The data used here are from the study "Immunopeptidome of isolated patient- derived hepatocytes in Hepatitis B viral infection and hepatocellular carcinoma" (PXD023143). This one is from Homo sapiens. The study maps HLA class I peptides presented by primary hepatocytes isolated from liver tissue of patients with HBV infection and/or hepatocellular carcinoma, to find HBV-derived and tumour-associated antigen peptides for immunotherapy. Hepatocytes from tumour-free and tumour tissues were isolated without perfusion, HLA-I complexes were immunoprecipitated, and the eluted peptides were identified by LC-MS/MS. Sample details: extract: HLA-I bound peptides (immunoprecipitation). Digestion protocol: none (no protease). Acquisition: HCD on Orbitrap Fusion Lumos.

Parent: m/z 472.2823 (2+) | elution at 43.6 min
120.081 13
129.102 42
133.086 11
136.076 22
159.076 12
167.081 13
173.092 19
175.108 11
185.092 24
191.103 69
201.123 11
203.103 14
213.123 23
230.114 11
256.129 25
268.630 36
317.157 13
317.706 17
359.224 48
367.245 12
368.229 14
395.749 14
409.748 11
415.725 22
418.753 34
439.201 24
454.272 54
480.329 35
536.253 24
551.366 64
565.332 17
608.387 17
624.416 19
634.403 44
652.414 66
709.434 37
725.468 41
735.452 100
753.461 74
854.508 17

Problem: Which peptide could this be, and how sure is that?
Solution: RPLLATTTA, 99%

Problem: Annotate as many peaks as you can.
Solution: 173.092 y2-H2O+, 175.108 int(TT-CO), 185.092 int(TT-H2O), 191.103 y2+, 203.103 int(TT), 317.706 b6-H2O++, 367.245 b3+, 368.229 b7-H2O++, 418.753 b8-H2O++, 480.329 b4+, 551.366 b5+, 624.416 a6+, 634.403 b6-H2O+, 652.414 b6+, 725.468 a7+, 735.452 b7-H2O+, 753.461 b7+, 854.508 b8+

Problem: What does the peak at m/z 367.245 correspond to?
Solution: The signal at m/z 367.245 is annotated b3+: the first 3 residues (RPL), charge 1+.

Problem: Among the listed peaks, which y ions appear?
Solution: y2.

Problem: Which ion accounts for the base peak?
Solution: The peak at m/z 735.452 belongs to b7-H2O+, i.e. the first 7 residues (RPLLATT), charge 1+ after loss of water.